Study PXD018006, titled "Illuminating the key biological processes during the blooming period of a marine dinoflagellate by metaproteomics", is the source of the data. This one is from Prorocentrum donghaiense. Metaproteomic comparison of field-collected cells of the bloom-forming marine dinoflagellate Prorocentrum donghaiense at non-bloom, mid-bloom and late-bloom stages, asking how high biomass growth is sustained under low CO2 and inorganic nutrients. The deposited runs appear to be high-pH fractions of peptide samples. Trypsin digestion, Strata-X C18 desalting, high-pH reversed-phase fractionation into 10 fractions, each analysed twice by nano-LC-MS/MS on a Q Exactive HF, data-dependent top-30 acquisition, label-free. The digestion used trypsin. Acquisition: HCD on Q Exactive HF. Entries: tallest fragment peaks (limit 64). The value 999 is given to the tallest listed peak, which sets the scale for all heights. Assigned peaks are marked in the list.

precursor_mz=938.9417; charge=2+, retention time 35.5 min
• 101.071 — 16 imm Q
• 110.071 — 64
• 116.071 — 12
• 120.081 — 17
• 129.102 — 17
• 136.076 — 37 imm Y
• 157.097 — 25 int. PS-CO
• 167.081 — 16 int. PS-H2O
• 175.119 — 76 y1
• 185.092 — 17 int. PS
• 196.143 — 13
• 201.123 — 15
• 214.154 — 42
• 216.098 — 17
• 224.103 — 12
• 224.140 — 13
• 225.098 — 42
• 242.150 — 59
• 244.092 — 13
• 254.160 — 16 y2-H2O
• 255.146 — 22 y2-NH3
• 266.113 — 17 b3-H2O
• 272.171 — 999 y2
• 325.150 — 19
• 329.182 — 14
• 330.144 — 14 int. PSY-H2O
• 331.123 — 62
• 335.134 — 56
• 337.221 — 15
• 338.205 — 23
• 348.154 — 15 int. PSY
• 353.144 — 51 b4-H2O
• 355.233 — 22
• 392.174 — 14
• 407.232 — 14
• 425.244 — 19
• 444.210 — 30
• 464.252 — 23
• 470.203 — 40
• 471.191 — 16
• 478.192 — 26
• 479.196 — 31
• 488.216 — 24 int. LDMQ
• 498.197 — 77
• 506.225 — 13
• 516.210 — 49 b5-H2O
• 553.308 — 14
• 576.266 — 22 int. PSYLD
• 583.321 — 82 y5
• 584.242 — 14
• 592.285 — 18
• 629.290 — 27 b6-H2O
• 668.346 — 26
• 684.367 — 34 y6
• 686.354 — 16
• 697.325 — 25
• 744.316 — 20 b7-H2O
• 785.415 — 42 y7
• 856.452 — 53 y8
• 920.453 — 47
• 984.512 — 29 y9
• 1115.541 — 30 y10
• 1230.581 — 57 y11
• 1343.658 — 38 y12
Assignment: EGPSYLDMQATTPVDPR
Certainty: almost certain, 99%
Modifications: none
Theoretical neutral mass: 1875.8673 Da
Bond coverage: 10 of 16
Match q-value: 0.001
Protein: cysteine desulfurase (PCOR1329_LOCUS44100, A0ABN9U0F9)
Position in protein: 41-57